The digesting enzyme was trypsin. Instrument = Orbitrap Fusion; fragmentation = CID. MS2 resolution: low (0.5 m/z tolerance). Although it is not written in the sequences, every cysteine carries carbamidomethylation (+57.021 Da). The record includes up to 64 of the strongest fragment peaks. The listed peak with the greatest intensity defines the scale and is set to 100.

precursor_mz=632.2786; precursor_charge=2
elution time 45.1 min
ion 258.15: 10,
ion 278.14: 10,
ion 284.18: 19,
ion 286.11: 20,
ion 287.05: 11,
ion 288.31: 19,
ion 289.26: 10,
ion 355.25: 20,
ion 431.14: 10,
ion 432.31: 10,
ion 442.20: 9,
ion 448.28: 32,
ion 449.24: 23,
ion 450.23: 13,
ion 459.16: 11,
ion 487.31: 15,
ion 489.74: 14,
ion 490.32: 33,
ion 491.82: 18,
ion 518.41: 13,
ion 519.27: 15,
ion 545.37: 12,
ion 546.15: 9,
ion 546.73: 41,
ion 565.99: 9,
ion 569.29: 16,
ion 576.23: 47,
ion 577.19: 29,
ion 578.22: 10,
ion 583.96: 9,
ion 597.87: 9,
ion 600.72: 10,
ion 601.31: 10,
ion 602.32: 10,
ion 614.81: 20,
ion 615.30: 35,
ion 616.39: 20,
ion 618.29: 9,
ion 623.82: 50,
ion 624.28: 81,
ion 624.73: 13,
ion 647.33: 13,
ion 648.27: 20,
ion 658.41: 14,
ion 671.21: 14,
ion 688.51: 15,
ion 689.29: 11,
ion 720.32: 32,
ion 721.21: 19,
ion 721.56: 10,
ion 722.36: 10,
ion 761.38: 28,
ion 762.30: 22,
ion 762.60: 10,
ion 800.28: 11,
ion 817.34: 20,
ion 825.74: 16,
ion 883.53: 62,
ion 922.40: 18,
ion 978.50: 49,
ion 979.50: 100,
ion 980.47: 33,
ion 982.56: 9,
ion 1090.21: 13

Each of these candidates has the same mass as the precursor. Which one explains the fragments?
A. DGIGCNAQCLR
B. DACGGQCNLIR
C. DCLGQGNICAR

Option A, DGIGCNAQCLR. How many b and y ions match? 10 for A, 3 for B and 1 for C.

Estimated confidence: 0.99
Annotation: y8 = 978.50, y4 = 576.23, y9^2 = 546.73, y3 = 448.28, y6 = 761.38, b3 = 286.11, y2 = 288.31, y8^2 = 489.74, y5 = 647.33, a3 = 258.15